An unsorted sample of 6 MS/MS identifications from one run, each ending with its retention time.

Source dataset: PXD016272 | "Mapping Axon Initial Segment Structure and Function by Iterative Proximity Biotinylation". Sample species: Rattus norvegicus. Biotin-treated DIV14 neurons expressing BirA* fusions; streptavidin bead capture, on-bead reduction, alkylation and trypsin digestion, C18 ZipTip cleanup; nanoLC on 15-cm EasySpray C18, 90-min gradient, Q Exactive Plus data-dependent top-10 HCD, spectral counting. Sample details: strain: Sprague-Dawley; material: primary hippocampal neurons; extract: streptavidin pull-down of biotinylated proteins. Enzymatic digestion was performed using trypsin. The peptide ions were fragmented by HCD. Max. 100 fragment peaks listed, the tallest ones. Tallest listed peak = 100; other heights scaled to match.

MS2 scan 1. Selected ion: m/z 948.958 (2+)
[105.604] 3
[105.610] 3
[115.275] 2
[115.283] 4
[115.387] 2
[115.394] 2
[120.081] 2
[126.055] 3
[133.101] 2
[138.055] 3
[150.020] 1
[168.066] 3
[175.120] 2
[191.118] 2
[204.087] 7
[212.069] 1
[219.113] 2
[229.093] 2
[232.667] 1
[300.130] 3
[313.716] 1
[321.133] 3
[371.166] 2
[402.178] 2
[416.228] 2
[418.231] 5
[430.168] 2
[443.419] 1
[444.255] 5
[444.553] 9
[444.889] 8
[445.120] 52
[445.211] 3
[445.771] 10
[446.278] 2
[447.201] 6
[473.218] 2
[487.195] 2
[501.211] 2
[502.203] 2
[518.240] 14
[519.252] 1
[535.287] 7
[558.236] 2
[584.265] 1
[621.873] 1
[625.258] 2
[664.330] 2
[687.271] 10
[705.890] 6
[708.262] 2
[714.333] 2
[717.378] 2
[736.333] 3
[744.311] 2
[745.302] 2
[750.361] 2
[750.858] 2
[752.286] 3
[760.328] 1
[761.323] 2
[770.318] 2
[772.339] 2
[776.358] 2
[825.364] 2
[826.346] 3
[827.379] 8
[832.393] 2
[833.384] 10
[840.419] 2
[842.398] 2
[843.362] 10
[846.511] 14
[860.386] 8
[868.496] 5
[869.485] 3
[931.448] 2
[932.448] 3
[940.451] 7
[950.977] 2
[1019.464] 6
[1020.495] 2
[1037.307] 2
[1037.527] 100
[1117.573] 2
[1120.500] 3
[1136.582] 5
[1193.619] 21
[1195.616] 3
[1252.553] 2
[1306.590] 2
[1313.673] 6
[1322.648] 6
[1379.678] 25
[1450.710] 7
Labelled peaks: y1 +R 175.120; y5 535.287; y6 +E 664.330; y7 +Y 827.379; y9 +PL 1037.527; y10 +V 1136.582; y11 +G 1193.619; y12 +E 1322.648; y13 +G 1379.678; y14 +A 1450.710; b2 +AF 219.113; b4 +NN 447.201; b5 +A 518.240; b8 +GEG 761.323; b9 +V 860.386; y9-NH3 1020.495; b4-NH3 430.168; b5-NH3 501.211; b6-NH3 558.236; b7-NH3 687.271; b9-NH3 843.362; a2 191.118; a9 832.393; parent-NH3 2+ 940.451; internal NN 229.093; internal NNA 300.130; imm(F) 120.081
Best hit: AFNNAGEGVPLYESATTR
Est. probability: 99%
tR = 59.8 min

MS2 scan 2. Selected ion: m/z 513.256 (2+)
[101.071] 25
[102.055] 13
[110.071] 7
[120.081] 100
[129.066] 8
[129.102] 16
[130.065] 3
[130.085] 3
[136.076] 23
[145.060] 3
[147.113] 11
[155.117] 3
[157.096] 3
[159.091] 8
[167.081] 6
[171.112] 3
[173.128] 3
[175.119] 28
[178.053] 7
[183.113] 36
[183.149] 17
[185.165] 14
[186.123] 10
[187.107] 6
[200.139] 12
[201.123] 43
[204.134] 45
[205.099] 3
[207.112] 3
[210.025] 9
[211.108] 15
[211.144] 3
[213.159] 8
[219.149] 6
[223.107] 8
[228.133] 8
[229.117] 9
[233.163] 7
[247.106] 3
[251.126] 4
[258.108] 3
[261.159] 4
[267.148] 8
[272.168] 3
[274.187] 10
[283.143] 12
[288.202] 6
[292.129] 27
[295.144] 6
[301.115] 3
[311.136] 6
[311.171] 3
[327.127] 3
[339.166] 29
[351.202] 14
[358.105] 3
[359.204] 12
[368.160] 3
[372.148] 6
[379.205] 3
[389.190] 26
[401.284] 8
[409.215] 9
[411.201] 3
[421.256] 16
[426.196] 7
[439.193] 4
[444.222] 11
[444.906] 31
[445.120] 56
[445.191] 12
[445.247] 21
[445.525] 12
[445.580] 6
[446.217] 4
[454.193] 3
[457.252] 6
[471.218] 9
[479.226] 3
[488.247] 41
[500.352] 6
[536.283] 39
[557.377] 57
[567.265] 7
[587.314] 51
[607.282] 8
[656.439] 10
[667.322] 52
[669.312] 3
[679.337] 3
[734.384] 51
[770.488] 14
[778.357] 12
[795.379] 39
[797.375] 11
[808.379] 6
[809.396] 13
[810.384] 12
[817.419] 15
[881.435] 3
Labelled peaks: y1 +R 175.119; y2 +P 272.168; y3 +S 359.204; y4 +E 488.247; y5 +V 587.314; y6 +F 734.384; b2 +SG 145.060; b3 +F 292.129; b4 +F 439.193; y4-NH3 471.218; a4 411.201; imm(E) 102.055; imm(F) 120.081
Best hit: SGFFVESPR
Est. probability: 99%
tR = 52.3 min

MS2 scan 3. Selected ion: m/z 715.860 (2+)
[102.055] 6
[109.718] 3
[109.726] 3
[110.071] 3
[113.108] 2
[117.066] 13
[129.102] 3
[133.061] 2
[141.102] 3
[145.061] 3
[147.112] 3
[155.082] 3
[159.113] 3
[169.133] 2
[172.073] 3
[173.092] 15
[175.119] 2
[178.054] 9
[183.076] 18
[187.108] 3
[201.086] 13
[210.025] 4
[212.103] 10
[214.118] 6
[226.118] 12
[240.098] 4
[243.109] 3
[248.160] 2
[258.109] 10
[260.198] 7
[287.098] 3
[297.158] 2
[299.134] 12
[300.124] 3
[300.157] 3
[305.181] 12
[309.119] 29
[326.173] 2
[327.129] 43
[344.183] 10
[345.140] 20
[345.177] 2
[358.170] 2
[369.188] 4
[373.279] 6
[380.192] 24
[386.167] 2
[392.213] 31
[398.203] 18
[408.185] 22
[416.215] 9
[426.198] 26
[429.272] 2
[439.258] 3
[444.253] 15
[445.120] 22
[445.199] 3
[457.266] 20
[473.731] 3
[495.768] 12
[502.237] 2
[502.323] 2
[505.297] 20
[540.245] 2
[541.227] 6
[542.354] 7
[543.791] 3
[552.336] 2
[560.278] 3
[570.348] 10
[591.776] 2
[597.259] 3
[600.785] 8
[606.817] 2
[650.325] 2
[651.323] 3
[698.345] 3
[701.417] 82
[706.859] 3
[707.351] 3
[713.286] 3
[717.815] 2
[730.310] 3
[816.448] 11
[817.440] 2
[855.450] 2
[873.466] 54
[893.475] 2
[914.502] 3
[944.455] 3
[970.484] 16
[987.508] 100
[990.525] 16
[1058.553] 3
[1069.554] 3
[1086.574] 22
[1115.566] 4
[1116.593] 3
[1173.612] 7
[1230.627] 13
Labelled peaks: y1 +K 147.112; y2 +T 248.160; y3 +G 305.181; y4 +S 392.213; y5 +L 505.297; y7 +PV 701.417; y8 +D 816.448; y9 +G 873.466; y10 +N 987.508; y11 +V 1086.574; y11 2+ 543.791; y12 +S 1173.612; y13 +G 1230.627; b2 +EA 201.086; b3 +G 258.109; b4 +S 345.140; y1-H2O 129.102; y9-H2O 855.450; y10-NH3 970.484; y11-NH3 1069.554; y13-H2O 2+ 606.817; b2-H2O 183.076; b3-H2O 240.098; b4-H2O 327.129; b5-H2O 426.198; b6-H2O 540.245; b6-NH3 541.227; b7-H2O 597.259; a1 102.055; a2 173.092; parent-H2O 2+ 706.859; parent-NH3 2+ 707.351; internal GS-CO 117.066; internal GS 145.061; internal SV-CO 159.113; internal NG 172.073; internal SV 187.108; internal VN 214.118; internal NGD 287.098; internal GSVN 358.170; internal VNGD 386.167
Best hit: EAGSVNGDPVLSGTK
Est. probability: 99%
tR = 42.8 min

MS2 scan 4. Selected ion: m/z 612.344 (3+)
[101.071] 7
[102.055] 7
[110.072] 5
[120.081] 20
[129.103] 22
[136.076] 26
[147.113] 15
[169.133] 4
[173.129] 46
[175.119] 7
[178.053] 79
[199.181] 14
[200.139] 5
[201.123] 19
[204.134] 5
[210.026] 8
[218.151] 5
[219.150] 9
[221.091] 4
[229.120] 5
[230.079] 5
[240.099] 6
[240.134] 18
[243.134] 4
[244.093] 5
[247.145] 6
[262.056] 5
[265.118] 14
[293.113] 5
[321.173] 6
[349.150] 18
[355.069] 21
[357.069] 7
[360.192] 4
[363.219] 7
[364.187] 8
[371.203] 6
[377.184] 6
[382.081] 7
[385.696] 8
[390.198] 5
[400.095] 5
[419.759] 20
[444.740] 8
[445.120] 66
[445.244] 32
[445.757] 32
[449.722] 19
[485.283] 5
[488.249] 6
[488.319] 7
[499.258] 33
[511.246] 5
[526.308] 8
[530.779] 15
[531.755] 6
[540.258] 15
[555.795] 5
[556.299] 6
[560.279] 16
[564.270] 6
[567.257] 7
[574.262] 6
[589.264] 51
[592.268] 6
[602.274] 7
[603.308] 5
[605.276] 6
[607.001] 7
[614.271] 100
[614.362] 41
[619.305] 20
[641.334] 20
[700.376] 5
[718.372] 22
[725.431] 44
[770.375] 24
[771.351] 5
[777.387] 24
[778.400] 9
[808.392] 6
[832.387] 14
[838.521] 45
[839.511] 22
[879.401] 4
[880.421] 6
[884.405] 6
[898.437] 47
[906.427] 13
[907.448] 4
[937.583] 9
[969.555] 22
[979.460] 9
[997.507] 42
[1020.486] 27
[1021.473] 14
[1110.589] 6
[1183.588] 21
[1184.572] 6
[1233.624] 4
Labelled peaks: y1 +K 147.113; y3 +HS 371.203; y4 +Q 499.258; y6 +LL 725.431; y6 2+ 363.219; y7 +L 838.521; y7 2+ 419.759; y8 +V 937.583; b4 526.308; b5 +D 641.334; b5 2+ 321.173; b6 +E 770.375; b6 2+ 385.696; b7 +Q 898.437; b7 2+ 449.722; b8 +V 997.507; b9 +L 1110.589; b9 2+ 555.795; y1-H2O 129.103; b6-NH3 2+ 377.184; b7-H2O 880.421; imm(Q) 101.071; imm(E) 102.055; imm(H) 110.072; b9 2+ isotope 556.299
Best hit: RQQLDEQVLLLQHSK
Est. probability: 99%
tR = 51.0 min

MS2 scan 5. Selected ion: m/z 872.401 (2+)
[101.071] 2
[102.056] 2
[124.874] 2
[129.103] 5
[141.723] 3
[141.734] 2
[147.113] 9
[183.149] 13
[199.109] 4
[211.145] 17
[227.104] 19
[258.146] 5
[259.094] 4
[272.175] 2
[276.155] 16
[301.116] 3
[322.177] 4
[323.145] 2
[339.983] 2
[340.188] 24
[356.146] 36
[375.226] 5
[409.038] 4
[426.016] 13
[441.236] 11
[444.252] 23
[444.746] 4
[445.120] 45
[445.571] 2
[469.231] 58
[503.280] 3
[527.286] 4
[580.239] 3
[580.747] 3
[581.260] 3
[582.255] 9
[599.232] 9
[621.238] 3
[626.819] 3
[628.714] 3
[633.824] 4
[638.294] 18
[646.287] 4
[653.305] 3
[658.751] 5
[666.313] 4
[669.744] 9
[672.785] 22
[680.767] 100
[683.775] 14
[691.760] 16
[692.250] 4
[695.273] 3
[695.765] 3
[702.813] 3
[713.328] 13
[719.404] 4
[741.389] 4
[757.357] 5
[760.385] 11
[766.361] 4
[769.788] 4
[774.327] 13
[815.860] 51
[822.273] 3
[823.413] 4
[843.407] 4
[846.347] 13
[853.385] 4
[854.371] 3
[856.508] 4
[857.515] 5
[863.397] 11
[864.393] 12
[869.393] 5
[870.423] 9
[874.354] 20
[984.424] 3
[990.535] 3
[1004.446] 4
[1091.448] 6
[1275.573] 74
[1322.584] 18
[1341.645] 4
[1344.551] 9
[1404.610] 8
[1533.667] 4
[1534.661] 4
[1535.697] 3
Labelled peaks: y1 +K 147.113; y2 +E 276.155; y3 +V 375.226; y4 +Q 503.280; y6 +EQ 760.385; y8 +ED 1004.446; y11 +PSS 1275.573; y11 2+ 638.294; y12 +E 1404.610; y12 2+ 702.813; y13 +E 1533.667; y14 2+ +P 815.860; b2 +LP 211.145; b3 +E 340.188; b4 +E 469.231; b8 869.393; b9 +D 984.424; y1-H2O 129.103; y2-H2O 258.146; b3-H2O 322.177; a2 183.149; a4 441.236; parent-H2O 2+ 863.397; internal PEE 356.146; imm(Q) 101.071; imm(E) 102.056; y13 isotope 1534.661
Best hit: LPEEPSSEDEQQVEK
Est. probability: 99%
tR = 42.7 min

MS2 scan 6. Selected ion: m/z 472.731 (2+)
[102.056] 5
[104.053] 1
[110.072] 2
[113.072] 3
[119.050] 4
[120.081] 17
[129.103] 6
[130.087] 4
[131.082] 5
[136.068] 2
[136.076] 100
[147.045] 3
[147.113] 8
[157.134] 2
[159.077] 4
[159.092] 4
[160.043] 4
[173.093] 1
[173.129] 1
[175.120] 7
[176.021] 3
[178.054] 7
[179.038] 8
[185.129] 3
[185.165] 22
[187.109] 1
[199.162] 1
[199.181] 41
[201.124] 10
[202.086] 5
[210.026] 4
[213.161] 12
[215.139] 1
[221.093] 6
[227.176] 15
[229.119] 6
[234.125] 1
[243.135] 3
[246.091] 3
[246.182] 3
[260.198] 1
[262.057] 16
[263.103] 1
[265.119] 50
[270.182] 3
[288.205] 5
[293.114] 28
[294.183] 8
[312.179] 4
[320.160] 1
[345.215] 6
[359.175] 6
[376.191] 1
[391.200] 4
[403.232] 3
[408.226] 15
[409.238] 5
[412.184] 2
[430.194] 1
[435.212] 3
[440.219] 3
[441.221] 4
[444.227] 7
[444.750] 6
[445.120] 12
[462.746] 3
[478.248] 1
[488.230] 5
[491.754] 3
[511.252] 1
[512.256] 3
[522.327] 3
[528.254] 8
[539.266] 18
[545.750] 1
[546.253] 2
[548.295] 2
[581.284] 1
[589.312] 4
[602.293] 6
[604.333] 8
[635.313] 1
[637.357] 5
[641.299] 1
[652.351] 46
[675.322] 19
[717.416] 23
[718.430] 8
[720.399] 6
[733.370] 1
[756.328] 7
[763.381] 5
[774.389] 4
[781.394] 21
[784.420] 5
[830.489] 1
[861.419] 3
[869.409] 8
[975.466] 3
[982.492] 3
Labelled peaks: y1 +K 147.113; y2 +F 294.183; y3 +N 408.226; y4 +M 539.266; y5 +I 652.351; y6 +E 781.394; y6 2+ 391.200; b2 +YE 293.114; y1-H2O 129.103; y1-NH3 130.087; y6-H2O 763.381; a2 265.119; internal EI-CO 215.139; internal EI 243.135; internal MN 246.091; internal IMN 359.175; imm(E) 102.056; imm(M) 104.053; imm(F) 120.081; imm(Y) 136.076
Best hit: YEIMNFK
Est. probability: 99%
tR = 55.3 min